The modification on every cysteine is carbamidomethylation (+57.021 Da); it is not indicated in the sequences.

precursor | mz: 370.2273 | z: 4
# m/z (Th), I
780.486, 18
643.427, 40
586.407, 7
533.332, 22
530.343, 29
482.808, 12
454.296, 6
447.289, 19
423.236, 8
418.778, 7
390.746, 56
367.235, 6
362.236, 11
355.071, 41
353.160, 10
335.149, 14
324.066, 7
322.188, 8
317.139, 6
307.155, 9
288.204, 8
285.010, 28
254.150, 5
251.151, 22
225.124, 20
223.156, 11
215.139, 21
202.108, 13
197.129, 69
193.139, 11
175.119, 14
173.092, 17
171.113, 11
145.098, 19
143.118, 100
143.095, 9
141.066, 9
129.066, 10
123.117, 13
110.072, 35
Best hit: ELGITALHIK[GG]LR (very high)
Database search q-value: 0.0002
Peak identities:
175.119	y1 +R
288.204	y2 +L
530.343	y3 +K[GG]
643.427	y4 +I
780.486	y5 +H
390.746	y5²⁺
447.289	y6²⁺ +L
482.808	y7²⁺ +A
533.332	y8²⁺ +T
225.124	b2-H2O
215.139	a2
322.188	int. ALH
423.236	int. TALH
110.072	imm H

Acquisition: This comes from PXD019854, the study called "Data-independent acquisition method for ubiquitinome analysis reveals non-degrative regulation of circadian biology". The sample was taken from Homo sapiens. Proteins were cut into peptides with trypsin. Acquisition: HCD on Q Exactive.